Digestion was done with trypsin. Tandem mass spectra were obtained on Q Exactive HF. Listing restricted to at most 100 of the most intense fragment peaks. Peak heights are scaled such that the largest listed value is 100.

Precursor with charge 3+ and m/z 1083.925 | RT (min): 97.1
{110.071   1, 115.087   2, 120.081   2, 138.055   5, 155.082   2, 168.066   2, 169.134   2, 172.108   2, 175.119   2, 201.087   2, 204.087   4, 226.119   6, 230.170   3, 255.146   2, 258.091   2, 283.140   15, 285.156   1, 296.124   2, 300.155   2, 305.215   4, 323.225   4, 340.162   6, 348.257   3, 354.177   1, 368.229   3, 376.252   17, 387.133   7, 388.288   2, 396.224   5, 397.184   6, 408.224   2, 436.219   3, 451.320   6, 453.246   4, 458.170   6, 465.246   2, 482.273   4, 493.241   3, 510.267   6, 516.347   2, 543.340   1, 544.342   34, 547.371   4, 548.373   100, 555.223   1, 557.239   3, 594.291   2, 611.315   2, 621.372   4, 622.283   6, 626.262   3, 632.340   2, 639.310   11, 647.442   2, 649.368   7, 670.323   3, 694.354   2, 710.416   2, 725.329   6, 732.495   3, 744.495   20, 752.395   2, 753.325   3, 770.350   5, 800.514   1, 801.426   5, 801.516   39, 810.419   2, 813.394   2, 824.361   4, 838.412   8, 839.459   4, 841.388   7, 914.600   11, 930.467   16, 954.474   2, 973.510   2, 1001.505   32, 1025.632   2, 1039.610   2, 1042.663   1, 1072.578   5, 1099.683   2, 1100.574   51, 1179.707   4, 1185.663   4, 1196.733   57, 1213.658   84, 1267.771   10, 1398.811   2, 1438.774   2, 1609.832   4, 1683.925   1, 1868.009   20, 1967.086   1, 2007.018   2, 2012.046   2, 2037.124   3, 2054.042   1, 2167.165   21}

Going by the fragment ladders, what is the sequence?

Precursor record: m/z 1083.925 | charge 3+ | neutral mass 3248.753 Da.

With water plus a proton (19.018) as the starting point, the y ladder from the C-terminus reads:
y1 451.320: +432.302 = K(+304.21)
y2 548.373: +97.053 = P
y3 647.442: +99.069 = V
y4 744.495: +97.053 = P
y5 801.516: +57.021 = G
y6 914.600: +113.084 = L/I
y7 1042.663: +128.063 = Q
y8 1099.683: +57.020 = G
y9 1196.733: +97.050 = P
y10 1267.771: +71.038 = A
y11 1398.811: +131.040 = M
y 2037.124: +638.313 = a gap, left open
Step from the final y ion to the whole peptide (MH+): 1212.64 = a gap, left open

b series (read from the N-terminus; start 1.007, a proton):
b1 376.252: +375.245 = A with the terminal +304.21
b3 544.342: +168.090 = possibly A + P
b5 801.426: +257.084 = possibly C(+57.02) + P, or E + Q
b6 930.467: +129.041 = E
b7 1001.505: +71.038 = A
b8 1100.574: +99.069 = V
b9 1213.658: +113.084 = L/I
b11 1438.774: +225.116 = possibly P + Q
b13 1609.832: +171.058 = possibly G + N
b 2054.042: +444.210 = a gap, left open

Joining the ladders at b 1609.832 and y 1398.811: 242.12 = possibly E + L/I

What the steps support is [TMTpro]-A<168.090><257.084>EAVL<225.116><171.058><242.12>MAPGQLGPVPK[TMTpro]; they leave the rest open. L is written for L/I.

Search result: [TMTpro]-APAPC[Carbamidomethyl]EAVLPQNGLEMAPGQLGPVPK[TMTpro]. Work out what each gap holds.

PA weighs 168.090, for the gap of 168.090.
PC[Carbamidomethyl] weighs 257.083, for the gap of 257.084.
PQ weighs 225.111, for the gap of 225.116.
NG weighs 171.064, for the gap of 171.058.
LE weighs 242.127, for the gap of 242.12.
The peptide's calculated mass is 3248.755 Da.

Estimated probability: 0.99
Peaks accounted for: 451.32 y1, 548.37 y2, 647.44 y3, 744.50 y4, 801.52 y5, 914.60 y6, 1042.66 y7, 1099.68 y8, 1196.73 y9, 1267.77 y10, 1398.81 y11, 2037.12 y17, 376.25 b1, 544.34 b3, 801.43 b5, 930.47 b6, 1001.51 b7, 1100.57 b8, 1213.66 b9, 1438.77 b11, 1609.83 b13, 2054.04 b17, 1025.63 y7-NH3, 1179.71 y9-NH3, 348.26 a1, 516.35 a3, 973.51 a7, 1072.58 a8, 1185.66 a9, 155.08 internal PG, 201.09 internal EA, 226.12 internal PQ, 258.09 internal PC[Carbamidomethyl], 283.14 internal PGQ, 285.16 internal NGL, 300.16 internal EAV, 340.16 internal PQN, 354.18 internal APGQ, 387.13 internal PC[Carbamidomethyl]E, 396.22 internal PGQL, 397.18 internal PQNG, 453.25 internal LPQN, 458.17 internal APC[Carbamidomethyl]E, 510.27 internal PQNGL, 555.22 internal PAPC[Carbamidomethyl]E, 557.24 internal PC[Carbamidomethyl]EAV, 626.26 internal PAPC[Carbamidomethyl]EA, 639.31 internal PQNGLE, 670.32 internal PC[Carbamidomethyl]EAVL, 305.22 cleaved tag